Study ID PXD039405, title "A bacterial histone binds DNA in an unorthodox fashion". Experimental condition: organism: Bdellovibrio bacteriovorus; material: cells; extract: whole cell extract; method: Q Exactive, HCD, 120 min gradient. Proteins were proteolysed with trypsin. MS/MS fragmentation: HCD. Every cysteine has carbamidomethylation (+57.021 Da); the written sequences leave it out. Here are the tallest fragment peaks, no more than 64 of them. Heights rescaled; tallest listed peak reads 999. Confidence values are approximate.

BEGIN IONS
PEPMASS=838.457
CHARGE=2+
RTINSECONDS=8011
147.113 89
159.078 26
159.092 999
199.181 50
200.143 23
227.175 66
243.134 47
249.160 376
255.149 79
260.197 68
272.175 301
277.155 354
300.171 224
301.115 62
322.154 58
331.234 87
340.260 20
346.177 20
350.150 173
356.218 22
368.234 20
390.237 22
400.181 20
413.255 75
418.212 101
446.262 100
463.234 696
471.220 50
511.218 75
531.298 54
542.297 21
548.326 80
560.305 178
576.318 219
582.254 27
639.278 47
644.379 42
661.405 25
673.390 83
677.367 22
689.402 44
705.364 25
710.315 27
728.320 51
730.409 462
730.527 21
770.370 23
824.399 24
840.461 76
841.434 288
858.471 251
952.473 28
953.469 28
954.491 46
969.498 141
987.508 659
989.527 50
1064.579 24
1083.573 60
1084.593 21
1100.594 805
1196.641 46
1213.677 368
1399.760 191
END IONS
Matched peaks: 147.113 -> y1, 260.197 -> y2, 331.234 -> y3, 446.262 -> y4, 560.305 -> y5, 673.390 -> y6, 730.409 -> y7, 858.471 -> y8, 987.508 -> y9, 1100.594 -> y10, 1213.677 -> y11, 1399.760 -> y12, 277.155 -> b2, 463.234 -> b3, 576.318 -> b4, 689.402 -> b5, 542.297 -> y5-H2O, 840.461 -> y8-H2O, 841.434 -> y8-NH3, 969.498 -> y9-H2O, 1083.573 -> y10-NH3, 249.160 -> a2, 548.326 -> a4, 661.405 -> a5, 199.181 -> internal LL-CO, 227.175 -> internal LL, 243.134 -> internal LE, 272.175 -> internal WL-CO, 300.171 -> internal WL, 301.115 -> internal NDA, 322.154 -> internal YW-CO, 350.150 -> internal YW, 356.218 -> internal LLE, 400.181 -> internal GLND, 413.255 -> internal WLL, 159.092 -> imm. W
Peptide call: LYWLLEQGLNDAIK [near certain]
PTMs: none
Formula: C79H122N18O22
Monoisotopic mass: 1674.8981 Da
Share of listed intensity explained: 88%
Species: Bdellovibrio bacteriovorus
Precursor neutral mass: 1674.899 Da